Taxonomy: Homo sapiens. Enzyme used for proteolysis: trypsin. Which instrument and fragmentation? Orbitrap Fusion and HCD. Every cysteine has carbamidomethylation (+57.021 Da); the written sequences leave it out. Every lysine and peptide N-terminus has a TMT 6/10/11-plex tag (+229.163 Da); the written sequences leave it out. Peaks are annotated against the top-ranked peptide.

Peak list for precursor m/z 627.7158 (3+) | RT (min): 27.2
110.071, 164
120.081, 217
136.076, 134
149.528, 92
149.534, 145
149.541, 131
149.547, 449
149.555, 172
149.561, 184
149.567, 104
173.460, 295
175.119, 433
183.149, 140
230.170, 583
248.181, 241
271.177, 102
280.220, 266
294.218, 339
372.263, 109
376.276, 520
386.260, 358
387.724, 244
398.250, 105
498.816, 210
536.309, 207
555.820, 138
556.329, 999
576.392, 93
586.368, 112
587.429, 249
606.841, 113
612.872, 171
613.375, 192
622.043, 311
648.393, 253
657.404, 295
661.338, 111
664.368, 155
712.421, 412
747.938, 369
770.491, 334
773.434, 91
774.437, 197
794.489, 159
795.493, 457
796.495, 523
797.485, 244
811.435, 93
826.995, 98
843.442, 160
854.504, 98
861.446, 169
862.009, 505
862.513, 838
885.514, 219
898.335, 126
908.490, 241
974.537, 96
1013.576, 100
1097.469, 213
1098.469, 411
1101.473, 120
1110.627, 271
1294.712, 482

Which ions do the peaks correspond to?
175.119	y1 +R
586.368	y5
657.404	y6 +A
770.491	y7 +I
885.514	y8 +D
1013.576	y9 +Q
1110.627	y10 +P
555.820	y10²⁺
1294.712	y12 +PS
587.429	b1 +K
294.218	b1²⁺
386.260	b3²⁺ +PS
498.816	b5²⁺ +PQ
556.329	b6²⁺ +D
612.872	b7²⁺ +I
648.393	b8²⁺ +A
712.421	b9²⁺ +Q
747.938	b10²⁺ +A
271.177	y2-NH3
622.043	p-NH3³⁺
230.170	cleaved tag
613.375	b7²⁺ M+1

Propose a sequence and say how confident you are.
KPSPQDIAQAVLR, 99%

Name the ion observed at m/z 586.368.
m/z 586.368 is y5: the last 5 residues (QAVLR), charge 1+.

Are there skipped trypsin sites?
Count: 0.

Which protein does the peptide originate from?
E3 ubiquitin-protein ligase RNF213 (RNF213, Q63HN8), residues 2973 to 2985.